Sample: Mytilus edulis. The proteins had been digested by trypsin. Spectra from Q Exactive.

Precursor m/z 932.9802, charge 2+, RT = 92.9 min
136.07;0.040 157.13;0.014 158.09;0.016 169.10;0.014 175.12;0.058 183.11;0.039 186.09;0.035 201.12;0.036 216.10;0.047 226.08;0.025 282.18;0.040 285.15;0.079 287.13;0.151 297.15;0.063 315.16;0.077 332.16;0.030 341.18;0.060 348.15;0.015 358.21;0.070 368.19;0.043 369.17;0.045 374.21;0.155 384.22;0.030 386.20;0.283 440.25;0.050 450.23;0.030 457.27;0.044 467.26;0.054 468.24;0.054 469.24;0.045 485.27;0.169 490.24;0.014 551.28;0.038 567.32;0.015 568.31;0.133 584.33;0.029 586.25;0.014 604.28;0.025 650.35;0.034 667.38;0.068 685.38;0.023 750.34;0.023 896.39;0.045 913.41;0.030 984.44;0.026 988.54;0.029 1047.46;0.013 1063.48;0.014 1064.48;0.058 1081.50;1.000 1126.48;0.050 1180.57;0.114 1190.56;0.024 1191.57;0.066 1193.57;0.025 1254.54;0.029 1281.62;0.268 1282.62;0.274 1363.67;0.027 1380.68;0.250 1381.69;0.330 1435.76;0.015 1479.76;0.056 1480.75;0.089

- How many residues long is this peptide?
  Number of residues: 17.

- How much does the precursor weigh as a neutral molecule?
  (m/z − 1.00728) × 2 = 1863.946 Da.

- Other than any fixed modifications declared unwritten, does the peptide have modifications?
  Modifications to report: none.

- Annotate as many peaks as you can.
  imm(Y) 136.07
y1-NH3 158.09
internal-PA 169.10
y1 175.12
b2-H2O 183.11
internal-NA 186.09
b2 201.12
internal-TN 216.10
internal-NAV 285.15
internal-TNA 287.13
b3-H2O 297.15
b3 315.16
internal-PAY 332.16
a4 358.21
b4-H2O 368.19
b4-NH3 369.17
y3 374.21
internal-NAVV 384.22
b4 386.20
a5 457.27
b5-H2O 467.26
b5-NH3 468.24
b5 485.27
b6-NH3 567.32
b6 584.33
b7-H2O 667.38
b7 685.38
y6 750.34
y7-NH3 896.39
y7 913.41
y8 984.44
y9-NH3 1064.48
y9 1081.50
y10 1180.57
y11 1281.62
y11 isotope 1282.62
y12 1380.68
y12 isotope 1381.69
y13 1479.76
y13 isotope 1480.75

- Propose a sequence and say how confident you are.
  VTNAVVTVPAYFNDAQR, probability 0.99